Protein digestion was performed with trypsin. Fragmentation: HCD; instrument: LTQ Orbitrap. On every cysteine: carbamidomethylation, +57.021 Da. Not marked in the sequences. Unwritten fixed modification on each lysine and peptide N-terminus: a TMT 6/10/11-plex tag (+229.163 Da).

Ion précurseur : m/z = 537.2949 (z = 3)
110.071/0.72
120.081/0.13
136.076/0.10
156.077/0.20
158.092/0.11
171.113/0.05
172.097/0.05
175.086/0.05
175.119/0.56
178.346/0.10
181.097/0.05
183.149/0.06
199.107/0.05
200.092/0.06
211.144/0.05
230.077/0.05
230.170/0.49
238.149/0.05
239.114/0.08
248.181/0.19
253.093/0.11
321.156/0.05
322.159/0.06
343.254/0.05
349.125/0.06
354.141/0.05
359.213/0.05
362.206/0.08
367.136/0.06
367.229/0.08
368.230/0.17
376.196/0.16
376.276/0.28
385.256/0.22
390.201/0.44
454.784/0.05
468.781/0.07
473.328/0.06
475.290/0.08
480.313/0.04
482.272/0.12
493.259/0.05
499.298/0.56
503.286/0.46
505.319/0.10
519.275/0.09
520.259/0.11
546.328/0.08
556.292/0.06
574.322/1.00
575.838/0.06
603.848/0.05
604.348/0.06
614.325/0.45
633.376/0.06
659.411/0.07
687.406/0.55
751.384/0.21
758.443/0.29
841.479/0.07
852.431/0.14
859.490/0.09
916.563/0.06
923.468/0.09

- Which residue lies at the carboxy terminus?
  Arginine, written R.

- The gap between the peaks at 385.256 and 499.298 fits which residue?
  Observed 114.042, residue mass 114.043, matched to asparagine (N).

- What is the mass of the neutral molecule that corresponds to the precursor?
  With 1.00728 as the proton mass, (m/z − 1.00728) × 3 = 1608.863 Da.

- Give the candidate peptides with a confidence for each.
  CLALATHDNPLR
Estimated probability: 99%
Other contenders: none

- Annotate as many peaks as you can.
  175.119 [y1 +R], 385.256 [y3 +PL], 499.298 [y4 +N], 614.325 [y5 +D], 751.384 [y6 +H], 376.196 [y6^2], 852.431 [y7 +T], 923.468 [y8 +A], 390.201 [b1 +C], 503.286 [b2 +L], 574.322 [b3 +A], 687.406 [b4 +L], 758.443 [b5 +A], 859.490 [b6 +T], 556.292 [b8^2 +HD], 158.092 [y1-17], 368.230 [y3-17], 482.272 [y4-17], 841.479 [b6-18], 362.206 [a1], 475.290 [a2], 546.328 [a3], 659.411 [a4], 183.149 [int PL-28], 211.144 [int PL], 230.077 [int DN], 239.114 [int TH], 253.093 [int HD], 354.141 [int THD], 367.136 [int HDN], 110.071 [imm H], 230.170 [cleaved tag]

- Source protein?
  Sarcoplasmic/endoplasmic reticulum calcium ATPase 2 (ATP2A2, P16615, Homo sapiens), residues 560 to 571.